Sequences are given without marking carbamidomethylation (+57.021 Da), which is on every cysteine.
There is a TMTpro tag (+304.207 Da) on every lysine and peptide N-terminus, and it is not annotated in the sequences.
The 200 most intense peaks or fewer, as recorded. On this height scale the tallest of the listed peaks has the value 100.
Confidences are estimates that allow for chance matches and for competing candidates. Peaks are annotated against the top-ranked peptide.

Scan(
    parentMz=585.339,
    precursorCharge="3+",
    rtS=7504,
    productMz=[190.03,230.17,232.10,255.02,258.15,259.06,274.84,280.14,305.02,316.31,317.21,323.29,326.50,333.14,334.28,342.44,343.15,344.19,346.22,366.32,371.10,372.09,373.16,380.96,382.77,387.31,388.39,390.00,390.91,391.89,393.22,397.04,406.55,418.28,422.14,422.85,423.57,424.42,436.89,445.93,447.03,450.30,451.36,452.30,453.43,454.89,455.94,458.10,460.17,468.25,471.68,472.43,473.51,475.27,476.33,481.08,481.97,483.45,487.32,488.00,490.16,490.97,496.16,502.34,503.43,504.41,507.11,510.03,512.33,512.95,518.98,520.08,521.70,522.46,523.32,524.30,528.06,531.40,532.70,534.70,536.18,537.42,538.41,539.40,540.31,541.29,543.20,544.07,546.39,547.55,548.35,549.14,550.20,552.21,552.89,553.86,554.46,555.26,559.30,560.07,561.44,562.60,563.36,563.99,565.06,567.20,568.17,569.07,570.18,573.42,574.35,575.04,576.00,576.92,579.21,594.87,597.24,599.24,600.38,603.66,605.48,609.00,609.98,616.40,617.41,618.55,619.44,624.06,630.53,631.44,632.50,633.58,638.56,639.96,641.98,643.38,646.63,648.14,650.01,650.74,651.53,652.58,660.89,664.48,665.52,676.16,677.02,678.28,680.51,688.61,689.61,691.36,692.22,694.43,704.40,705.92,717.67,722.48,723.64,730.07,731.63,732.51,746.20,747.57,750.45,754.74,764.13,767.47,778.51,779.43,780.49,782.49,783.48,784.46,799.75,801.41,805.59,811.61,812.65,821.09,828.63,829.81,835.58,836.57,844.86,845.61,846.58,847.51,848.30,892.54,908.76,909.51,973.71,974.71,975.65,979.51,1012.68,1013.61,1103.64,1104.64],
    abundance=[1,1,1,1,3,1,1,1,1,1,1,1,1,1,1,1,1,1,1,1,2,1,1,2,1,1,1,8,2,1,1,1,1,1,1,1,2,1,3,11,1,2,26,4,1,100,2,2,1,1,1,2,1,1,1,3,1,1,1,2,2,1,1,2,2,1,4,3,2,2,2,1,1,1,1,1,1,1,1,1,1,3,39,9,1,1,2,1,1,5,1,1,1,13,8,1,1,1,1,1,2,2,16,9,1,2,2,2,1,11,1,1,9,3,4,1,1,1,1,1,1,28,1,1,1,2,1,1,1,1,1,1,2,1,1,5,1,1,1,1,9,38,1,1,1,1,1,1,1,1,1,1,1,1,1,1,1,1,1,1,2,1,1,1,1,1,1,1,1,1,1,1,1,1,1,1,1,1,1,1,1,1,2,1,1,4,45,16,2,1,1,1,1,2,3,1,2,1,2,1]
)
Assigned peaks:
  445.93 y5-18^2
  451.36 y1
  452.30 y1+i
  454.89 y5^2
  472.43 b6^2
  503.43 b2
  504.41 b2+i
  512.33 y6^2
  538.41 y2
  539.40 y2+i
  552.21 b7^2
  609.00 b8^2
  618.55 b3
  619.44 b3+i
  643.38 b9-18^2
  651.53 y3
  652.58 b9^2
  846.58 b5
  847.51 b5+i
  1103.64 b7
  1104.64 b7+i
Candidate peptides:
1) VVDLDPCLSK	firm
Elemental formula: C65[13C]14H134N14[15N]4O23S | Calculated monoisotopic mass: 1752.9941 Da | Bonds covered: 8 of 9 | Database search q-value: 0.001 | Protein match: Protocadherin Fat 1 (FAT1, Q14517) | Protein's organism: Homo sapiens | Measured neutral mass: 1752.995 Da | Residues the ladder does not order: V1-V2

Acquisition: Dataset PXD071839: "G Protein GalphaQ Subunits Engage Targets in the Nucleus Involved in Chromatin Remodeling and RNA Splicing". Sampled organism(s): Homo sapiens. Experimental condition: strain: HEK293A; material: cells; extract: streptavidin pulldown of biotinylated proteins; multiplexed conditions: Galphaq(Q209L)-TurboID, Galphaq(wild type)-TurboID, TurboID-CaaX control. Proteolysis was carried out with trypsin. Recorded with CID fragmentation (instrument: Orbitrap Fusion). Fragment m/z values are accurate only to about 0.5.